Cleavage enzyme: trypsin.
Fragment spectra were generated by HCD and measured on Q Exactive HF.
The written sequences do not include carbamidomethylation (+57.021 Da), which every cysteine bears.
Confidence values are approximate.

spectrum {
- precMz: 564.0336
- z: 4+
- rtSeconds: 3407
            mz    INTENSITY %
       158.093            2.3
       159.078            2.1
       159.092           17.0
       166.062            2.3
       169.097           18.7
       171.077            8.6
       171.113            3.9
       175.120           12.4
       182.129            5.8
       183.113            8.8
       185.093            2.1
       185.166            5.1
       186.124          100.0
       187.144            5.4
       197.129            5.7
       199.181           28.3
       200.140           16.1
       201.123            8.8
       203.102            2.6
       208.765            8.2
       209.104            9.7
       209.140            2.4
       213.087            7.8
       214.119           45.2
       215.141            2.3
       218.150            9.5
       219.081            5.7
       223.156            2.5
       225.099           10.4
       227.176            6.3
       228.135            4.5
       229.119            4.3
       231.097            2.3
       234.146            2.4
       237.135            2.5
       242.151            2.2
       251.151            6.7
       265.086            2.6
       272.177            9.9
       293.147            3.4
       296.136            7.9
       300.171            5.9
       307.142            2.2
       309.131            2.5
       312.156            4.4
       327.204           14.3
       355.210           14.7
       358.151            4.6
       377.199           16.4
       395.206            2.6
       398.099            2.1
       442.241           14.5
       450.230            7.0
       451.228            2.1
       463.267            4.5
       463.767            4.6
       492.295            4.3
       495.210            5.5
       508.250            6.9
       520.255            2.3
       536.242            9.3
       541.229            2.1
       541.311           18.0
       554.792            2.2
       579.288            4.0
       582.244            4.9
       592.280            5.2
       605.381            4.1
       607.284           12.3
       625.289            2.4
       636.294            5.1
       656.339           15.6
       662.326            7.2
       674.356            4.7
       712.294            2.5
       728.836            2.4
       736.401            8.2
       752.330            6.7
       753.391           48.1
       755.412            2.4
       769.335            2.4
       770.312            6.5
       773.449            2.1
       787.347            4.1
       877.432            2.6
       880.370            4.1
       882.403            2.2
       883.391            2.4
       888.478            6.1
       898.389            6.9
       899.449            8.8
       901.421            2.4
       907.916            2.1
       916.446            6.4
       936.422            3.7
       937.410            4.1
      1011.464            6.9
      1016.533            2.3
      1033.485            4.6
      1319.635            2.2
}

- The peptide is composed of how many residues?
  20 residues.

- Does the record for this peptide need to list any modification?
  No reportable modification.

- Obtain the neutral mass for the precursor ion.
  Multiplying (m/z − 1.00728) by 4 gives a neutral mass of 2252.105 Da.

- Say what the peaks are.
  218.15 y2 +AK | 355.21 y3 +H | 442.24 y4 +S | 541.31 y5 +V | 656.34 y6 +D | 753.39 y7 +P | 377.20 y7^2 | 916.45 y8 +Y | 1319.64 y12 | 214.12 b2 +NV | 327.20 b3 +I | 200.14 y2-18 | 201.12 y2-17 | 186.12 a2 | 185.09 int. PD-28 | 199.18 int. II-28 | 209.10 int. HA | 213.09 int. PD | 225.10 int. HS | 227.18 int. II | 272.18 int. IW-28 | 296.14 int. SHA | 300.17 int. IW | 309.13 int. GNH | 312.16 int. PDV | 358.15 int. WGN | 395.21 int. VSHA | 495.21 int. WGNH | 607.28 int. PDVSHA | 159.09 immonium W

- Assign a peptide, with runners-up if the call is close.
  NVIIWGNHSSTQYPDVSHAK
Probability correct: 0.99